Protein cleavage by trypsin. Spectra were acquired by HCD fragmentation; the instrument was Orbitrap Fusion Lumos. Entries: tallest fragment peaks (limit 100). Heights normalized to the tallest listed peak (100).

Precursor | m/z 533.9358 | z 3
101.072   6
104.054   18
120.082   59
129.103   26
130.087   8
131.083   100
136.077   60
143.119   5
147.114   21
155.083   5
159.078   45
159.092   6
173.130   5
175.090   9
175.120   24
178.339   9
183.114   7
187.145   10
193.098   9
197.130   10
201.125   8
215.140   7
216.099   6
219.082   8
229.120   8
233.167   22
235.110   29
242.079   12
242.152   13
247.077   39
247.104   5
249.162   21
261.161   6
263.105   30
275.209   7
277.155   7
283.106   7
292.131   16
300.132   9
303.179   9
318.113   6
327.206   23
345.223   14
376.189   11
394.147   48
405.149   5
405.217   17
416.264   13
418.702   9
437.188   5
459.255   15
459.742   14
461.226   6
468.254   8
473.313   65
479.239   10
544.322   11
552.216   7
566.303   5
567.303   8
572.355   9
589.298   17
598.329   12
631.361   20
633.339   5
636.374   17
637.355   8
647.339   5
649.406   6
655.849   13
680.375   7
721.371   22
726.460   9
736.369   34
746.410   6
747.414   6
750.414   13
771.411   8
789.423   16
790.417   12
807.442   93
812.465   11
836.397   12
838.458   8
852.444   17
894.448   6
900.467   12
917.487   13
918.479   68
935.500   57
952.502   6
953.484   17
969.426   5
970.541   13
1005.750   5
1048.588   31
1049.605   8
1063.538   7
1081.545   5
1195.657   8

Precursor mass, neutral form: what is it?
The calculation (m/z − 1.00728) × 3 returns 1598.786 Da.

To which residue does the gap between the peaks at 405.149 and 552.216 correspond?
Measured gap 147.067 versus residue mass 147.068: a match to phenylalanine (F).

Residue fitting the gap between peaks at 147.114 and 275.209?
The distance between the peaks is 128.095, which fits the residue mass of lysine (K), 128.095.

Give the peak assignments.
Imm-Q	101.072
Imm-M	104.054
Imm-F	120.082
y1-H2O	129.103
y1-NH3	130.087
a2	131.083
Imm-Y	136.077
y1	147.114
b2	159.078
int. MD-CO	219.082
int. FI-CO	233.167
int. DF-CO	235.110
int. IQ	242.152
int. MD	247.077
int. FI	261.161
int. DF	263.105
y2	275.209
int. QGN	300.132
int. AMD	318.113
int. PTK	327.206
int. DFI	376.189
int. MDF	394.147
b4	405.149
y8-H2O(2+)	459.255
y8-NH3(2+)	459.742
y8(2+)	468.254
y4	473.313
b5	552.216
y10(2+)	598.329
y5	636.374
y11-NH3(2+)	647.339
y11(2+)	655.849
y12(2+)	721.371
y6	750.414
y7-H2O	789.423
y7-NH3	790.417
y7	807.442
y8-H2O	917.487
y8-NH3	918.479
y8	935.500
y9	1048.588
y10	1195.657

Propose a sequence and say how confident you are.
SAMDFIQGNYPTKK
Certainty: secure, 99%

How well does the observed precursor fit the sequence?
The calculated m/z comes out at 533.9327, for an error of +5.8 ppm.

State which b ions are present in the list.
b2, b4 and b5.

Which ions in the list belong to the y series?
y1, y2, y4, y5, y6, y7, y8, y9, y10, y11 and y12.